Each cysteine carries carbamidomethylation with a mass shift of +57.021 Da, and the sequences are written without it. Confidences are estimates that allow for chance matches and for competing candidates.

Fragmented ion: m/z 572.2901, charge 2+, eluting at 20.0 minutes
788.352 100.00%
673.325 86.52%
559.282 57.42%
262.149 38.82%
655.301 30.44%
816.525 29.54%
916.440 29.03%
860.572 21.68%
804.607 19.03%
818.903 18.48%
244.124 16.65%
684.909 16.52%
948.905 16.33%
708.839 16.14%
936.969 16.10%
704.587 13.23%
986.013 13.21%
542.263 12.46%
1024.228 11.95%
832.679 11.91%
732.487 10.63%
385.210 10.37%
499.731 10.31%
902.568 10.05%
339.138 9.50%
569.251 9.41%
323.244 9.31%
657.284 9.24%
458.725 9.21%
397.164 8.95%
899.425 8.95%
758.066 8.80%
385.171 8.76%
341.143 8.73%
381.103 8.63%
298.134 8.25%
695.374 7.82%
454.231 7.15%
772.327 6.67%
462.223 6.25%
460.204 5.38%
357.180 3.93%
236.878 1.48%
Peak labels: y2 (262.149) | y4 (462.223) | y5 (559.282) | y6 (673.325) | y7 (788.352) | y8 (916.440) | y8^2 (458.725) | y5-NH3 (542.263) | y6-H2O (655.301) | y8-NH3 (899.425) | b4-NH3 (454.231) | int. PAES (385.171)
Possible sequences:
* NLKDNPAESR (confidence 0.99)
Chemical formula: C46H78N16O18; Theoretical neutral mass: 1142.5680 Da; Share of listed intensity explained: 52%; Bonds covered: 6 of 9; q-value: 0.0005; Measured neutral mass: 1142.566 Da; Residues whose order the peaks leave open: N1-L2, A7-E8, S9-R10

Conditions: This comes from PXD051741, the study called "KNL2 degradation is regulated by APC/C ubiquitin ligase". Taxon: Arabidopsis thaliana. Sample details: extract: IgG bead affinity purification, in-gel tryptic digest. Peptides were produced with trypsin as the protease. MS instrument: maXis.